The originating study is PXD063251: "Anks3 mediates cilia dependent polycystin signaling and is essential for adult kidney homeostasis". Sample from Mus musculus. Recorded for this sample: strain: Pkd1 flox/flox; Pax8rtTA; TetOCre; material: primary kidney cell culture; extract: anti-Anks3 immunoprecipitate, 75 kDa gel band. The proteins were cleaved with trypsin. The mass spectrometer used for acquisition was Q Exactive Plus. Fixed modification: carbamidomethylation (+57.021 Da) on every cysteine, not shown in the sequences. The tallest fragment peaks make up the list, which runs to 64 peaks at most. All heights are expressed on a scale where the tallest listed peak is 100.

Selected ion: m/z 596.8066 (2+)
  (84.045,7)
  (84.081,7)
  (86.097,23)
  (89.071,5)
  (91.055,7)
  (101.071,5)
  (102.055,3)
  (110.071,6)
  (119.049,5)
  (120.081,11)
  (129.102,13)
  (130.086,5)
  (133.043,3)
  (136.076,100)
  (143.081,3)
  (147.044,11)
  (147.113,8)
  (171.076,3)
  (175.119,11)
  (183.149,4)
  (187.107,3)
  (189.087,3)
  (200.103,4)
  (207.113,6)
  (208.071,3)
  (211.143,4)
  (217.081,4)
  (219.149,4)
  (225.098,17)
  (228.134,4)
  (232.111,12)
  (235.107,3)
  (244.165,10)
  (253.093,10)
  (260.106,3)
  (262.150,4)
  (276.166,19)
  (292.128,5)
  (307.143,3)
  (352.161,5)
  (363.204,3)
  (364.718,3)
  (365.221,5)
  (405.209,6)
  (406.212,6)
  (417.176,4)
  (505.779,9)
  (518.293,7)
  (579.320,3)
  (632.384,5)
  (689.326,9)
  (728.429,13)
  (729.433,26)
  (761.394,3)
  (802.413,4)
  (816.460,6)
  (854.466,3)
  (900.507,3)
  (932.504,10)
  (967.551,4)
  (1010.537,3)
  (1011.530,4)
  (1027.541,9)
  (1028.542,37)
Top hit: YAGVLPADVCK
Confidence: 99%
Precursor mass error: +2.4 ppm | Matched intensity: 37% | Protein match: A disintegrin and metalloproteinase with thrombospondin motifs 5 (Adamts5, Q9R001) | Species: Mus musculus
Peak annotations:
147.113 y1
307.143 y2
406.212 y3
689.326 y6
802.413 y7
235.107 b2
292.128 b3
129.102 y1-H2O
130.086 y1-NH3
1011.530 y10-H2O
207.113 a2
228.134 int. AGV
84.081 imm. K-NH3
86.097 imm. L/I
133.043 imm. C(cam)
136.076 imm. Y